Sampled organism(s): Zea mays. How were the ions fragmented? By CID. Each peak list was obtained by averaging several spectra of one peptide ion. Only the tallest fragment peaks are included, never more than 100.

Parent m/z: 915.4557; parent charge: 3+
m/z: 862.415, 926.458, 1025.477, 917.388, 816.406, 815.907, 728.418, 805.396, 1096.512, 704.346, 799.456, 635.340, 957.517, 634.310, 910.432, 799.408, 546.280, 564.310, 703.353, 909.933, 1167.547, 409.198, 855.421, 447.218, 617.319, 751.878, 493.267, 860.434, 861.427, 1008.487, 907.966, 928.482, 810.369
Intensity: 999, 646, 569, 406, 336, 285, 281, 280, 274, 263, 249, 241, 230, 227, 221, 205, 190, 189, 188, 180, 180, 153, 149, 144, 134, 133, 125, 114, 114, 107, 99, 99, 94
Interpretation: GAPPVAAAYGAPPVDAATAAYGTSAVGADGK
Assignment confidence: 0.99
Modified residues: none
Molecular formula: C121H186N32O41
Monoisotopic mass: 2743.3453 Da
Intensity explained: 61%
Bonds covered: 14 of 30
What each peak is:
409.198	int. PPVD
447.218	y5
493.267	b6
546.280	y6
564.310	b7
617.319	y7
635.340	b8
704.346	y8
805.396	y9
855.421	b10
862.415	y10
909.933	y20^2
910.432	y20^2 13C
926.458	b11
1025.477	y11
1096.512	y12
1167.547	y13